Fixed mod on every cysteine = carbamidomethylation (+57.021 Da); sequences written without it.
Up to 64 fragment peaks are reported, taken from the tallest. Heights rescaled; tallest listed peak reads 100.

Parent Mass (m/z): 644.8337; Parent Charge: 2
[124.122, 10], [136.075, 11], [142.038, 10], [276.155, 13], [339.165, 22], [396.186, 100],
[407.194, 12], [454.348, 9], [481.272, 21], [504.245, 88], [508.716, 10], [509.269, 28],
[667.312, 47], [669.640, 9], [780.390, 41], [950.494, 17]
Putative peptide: (pyro)-QNLGLLYPMEK
Assignment confidence: 99%
Modifications: cyclisation to pyroglutamate on the N-terminus; Mass error: -0.4 ppm; Backbone bonds with an ion: 7 of 10; Source protein: FACT complex subunit ssrp1-B (hmg-3, O01683); Protein positions: 347-357; Protein's organism: Caenorhabditis elegans
Ions assigned: 276.155 = y2+, 407.194 = y3+, 504.245 = y4+, 667.312 = y5+, 780.390 = y6+, 950.494 = y8+, 339.165 = b3+, 396.186 = b4+, 509.269 = b5+, 481.272 = a5+, 136.075 = Y immonium

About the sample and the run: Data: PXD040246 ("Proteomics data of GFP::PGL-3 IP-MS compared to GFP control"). The biological source of the sample is Caenorhabditis elegans. Recorded for this sample: material: embryos; treatment: heat stress (26 °C); extract: GFP-Trap immunoprecipitation. The peptides result from digestion with trypsin. These are HCD spectra acquired on Orbitrap Exploris 480.